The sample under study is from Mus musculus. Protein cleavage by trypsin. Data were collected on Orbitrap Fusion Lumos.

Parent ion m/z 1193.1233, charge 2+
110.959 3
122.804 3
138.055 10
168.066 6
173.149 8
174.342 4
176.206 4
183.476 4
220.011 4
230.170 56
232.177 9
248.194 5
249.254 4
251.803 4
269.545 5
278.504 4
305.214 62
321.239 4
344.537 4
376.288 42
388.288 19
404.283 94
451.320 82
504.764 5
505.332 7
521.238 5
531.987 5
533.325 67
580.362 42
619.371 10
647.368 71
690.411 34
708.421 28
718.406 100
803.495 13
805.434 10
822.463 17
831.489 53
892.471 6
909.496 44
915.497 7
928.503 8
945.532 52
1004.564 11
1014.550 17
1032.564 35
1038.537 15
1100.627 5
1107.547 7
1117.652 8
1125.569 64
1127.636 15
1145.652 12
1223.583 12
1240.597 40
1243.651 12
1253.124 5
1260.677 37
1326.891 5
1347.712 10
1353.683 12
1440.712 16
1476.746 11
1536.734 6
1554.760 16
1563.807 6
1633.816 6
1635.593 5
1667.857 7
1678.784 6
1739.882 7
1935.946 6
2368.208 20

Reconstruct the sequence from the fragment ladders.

For the precursor at m/z 1193.1233 in charge state 2+, the neutral mass is 2384.232 Da.

The y-ion series, read from the C-terminus, with a start of 19.018 (water plus a proton):
y1 451.320: +432.302 = K(+304.21)
y2 580.362: +129.042 = E
y3 708.421: +128.059 = Q
y4 822.463: +114.042 = N
y5 909.496: +87.033 = S
y6 1038.537: +129.041 = E
y7 1125.569: +87.032 = S
y8 1240.597: +115.028 = D
y9 1353.683: +113.086 = L/I
y10 1440.712: +87.029 = S
y11 1554.760: +114.048 = N
Mass difference, last y ion to MH+: 830.48 = a gap, left open

Beginning at a proton (1.007), read the b ions from the N-terminus:
b1 404.283: +403.276 = V with the terminal +304.21
b2 533.325: +129.042 = E
b3 647.368: +114.043 = N
b4 718.406: +71.038 = A
b5 831.489: +113.083 = L/I
b6 945.532: +114.043 = N
b7 1032.564: +87.032 = S
b8 1145.652: +113.088 = L/I
b9 1260.677: +115.025 = D
b10 1347.712: +87.035 = S
b11 1476.746: +129.034 = E

It matches (+304.21)-VENALNSIDSESNQEK(+304.21), which is 2384.232 Da by calculation. The ladders do not distinguish L from I.

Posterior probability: 0.99
Matched peaks: 718.406 = b4 | 404.283 = b1 | 451.320 = y1 | 647.368 = b3 | 533.325 = b2 | 1125.569 = y7 | 305.214 = tag ion | 831.489 = b5 | 945.532 = b6 | 909.496 = y5 | 376.288 = a1 | 580.362 = y2 | 1240.597 = y8 | 1260.677 = b9 | 1032.564 = b7 | 690.411 = y3-H2O | 708.421 = y3 | 1014.550 = b7-H2O | 822.463 = y4 | 1440.712 = y10 | 1554.760 = y11 | 1038.537 = y6 | 1127.636 = b8-H2O | 803.495 = a5 | 1243.651 = b9-NH3 | 1353.683 = y9 | 1145.652 = b8 | 1476.746 = b11 | 1004.564 = a7 | 805.434 = y4-NH3 | 619.371 = a3 | 1347.712 = b10 | 928.503 = b6-NH3 | 1117.652 = a8 | 505.332 = a2 | 1536.734 = y11-H2O | 892.471 = y5-NH3